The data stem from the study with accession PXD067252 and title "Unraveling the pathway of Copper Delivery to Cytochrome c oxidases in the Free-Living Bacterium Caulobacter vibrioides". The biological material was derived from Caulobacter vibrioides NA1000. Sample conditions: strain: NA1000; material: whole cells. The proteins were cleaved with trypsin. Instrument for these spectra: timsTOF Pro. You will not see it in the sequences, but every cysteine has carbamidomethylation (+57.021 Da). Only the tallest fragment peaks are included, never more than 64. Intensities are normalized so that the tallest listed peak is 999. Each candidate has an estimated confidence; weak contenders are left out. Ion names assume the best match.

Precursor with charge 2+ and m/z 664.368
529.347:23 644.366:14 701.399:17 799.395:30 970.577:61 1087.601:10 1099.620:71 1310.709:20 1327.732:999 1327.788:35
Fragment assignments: y4 = 529.35, y5 +D = 644.37, y6 +G = 701.40, y8 +IR = 970.58, y9 +E = 1099.62, b7 = 799.40, p = 1327.73
Proposed peptide: IDEIRGDILQR
Confidence in the match: confident
Other contenders: none
Formula: C56H98N18O19 | Explained intensity: 95% | Cleavages seen: 5 of 10 | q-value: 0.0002 | Protein: Large ribosomal subunit protein uL4 (rplD, B8H4D5) | Residues: 25-35 | Observed mass: 1326.721 Da | Residues whose order the peaks leave open: I1-D2, I4-R5, I8-R11